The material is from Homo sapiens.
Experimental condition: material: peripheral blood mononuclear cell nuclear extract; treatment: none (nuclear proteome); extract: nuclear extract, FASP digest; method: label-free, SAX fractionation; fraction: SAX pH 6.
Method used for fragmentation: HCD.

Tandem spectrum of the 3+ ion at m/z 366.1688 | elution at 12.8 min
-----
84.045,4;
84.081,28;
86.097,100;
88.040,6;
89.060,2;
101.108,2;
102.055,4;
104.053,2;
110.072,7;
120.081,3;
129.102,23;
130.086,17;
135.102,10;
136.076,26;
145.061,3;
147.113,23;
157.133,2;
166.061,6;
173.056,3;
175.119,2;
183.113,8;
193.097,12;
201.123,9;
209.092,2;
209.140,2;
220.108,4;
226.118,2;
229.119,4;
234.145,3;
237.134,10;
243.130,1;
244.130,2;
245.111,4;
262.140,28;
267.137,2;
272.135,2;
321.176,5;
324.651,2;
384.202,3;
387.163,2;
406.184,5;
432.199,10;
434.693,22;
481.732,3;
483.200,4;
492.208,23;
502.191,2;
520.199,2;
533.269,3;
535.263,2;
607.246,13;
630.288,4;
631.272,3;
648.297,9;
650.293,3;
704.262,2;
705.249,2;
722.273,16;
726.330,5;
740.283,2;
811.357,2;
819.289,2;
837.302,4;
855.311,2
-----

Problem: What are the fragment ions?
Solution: 86.097 imm(L/I), 84.081 imm(K-NH3), 262.140 y2+, 136.076 imm(Y), 129.102 y1-H2O+, 492.208 y8++, 147.113 y1+, 434.693 y7++, 130.086 y1-NH3+, 201.123 a2+, 648.297 y5+, 88.040 imm(D), 406.184 y6++, 483.200 y8-H2O++, 630.288 y5-H2O+, 229.119 b2+, 245.111 y2-NH3+, 145.061 internal DG-CO, 631.272 y5-NH3+, 533.269 y4+, 173.056 internal DG, 244.130 y2-H2O+, 811.357 y6+, 267.137 y4++, 101.108 imm(K), 272.135 internal DR, 502.191 internal DRDD, 387.163 internal DRD, 324.651 y5++

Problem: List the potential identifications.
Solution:
1. LDGYDRDDK [99%]